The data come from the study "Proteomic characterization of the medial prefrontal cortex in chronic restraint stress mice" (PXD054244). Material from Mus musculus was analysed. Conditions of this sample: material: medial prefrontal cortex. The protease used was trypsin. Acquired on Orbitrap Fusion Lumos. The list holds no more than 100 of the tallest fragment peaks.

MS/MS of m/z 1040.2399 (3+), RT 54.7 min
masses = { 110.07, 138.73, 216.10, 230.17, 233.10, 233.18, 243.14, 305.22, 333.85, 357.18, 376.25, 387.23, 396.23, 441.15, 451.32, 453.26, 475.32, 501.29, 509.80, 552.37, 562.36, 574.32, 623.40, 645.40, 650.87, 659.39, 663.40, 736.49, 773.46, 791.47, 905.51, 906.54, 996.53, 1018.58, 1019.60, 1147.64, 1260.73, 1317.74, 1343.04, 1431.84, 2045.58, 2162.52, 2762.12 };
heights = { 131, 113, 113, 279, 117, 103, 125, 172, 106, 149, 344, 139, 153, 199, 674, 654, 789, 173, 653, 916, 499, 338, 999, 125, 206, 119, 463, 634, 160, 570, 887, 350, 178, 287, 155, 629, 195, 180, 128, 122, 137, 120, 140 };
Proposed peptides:
* (tmtpro)-AVSTQNLELGLMTYDGNTGLLATK(tmtpro) (prob. 99%)
Modified residues: a TMTpro tag on the N-terminus and a TMTpro tag on K24
Chemical formula: C124[13C]14H230N30[15N]4O44S
Monoisotopic mass: 3117.6877 Da
Error: +3.3 ppm
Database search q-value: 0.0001
Source protein: Teneurin-2 (Tenm2, Q9WTS5)
Species: Mus musculus
Measured neutral mass: 3117.698 Da
Order taken from the database: L11-L20
Peak annotations: internal-NT (216.10); internal-MT (233.10); intact tag (305.22); internal-NLE (357.18); b1 (376.25); y1 (451.32); b2 (475.32); y2 (552.37); b3 (562.36); y3 (623.40); b4-H2O (645.40); b4 (663.40); y4 (736.49); b5-H2O (773.46); b5 (791.47); b6 (905.51); b7 (1018.58); b8 (1147.64); b9 (1260.73); b10 (1317.74)